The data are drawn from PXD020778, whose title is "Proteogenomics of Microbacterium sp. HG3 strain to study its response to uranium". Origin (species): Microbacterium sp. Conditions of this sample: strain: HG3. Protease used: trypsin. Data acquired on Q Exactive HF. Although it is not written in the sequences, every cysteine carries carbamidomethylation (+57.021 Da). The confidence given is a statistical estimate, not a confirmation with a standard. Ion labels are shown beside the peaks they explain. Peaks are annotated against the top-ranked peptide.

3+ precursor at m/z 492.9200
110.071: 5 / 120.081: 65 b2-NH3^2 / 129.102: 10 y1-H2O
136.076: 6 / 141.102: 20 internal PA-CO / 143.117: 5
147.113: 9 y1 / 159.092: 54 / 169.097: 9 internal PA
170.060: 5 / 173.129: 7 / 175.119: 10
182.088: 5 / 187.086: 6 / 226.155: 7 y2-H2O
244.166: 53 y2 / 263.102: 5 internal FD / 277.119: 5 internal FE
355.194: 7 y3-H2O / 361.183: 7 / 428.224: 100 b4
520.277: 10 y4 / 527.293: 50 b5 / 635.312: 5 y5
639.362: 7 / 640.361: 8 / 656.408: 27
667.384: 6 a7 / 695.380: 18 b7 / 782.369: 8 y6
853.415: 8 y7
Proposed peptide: RVGDVPAFDFEPK (99%)
Modifications: none
Elemental formula: C68H101N17O20
Calculated monoisotopic mass: 1475.7409 Da
Precursor error: -1.8 ppm
Explained intensity: 72%
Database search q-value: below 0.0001
Order taken from the database: R1-D4, F10-E11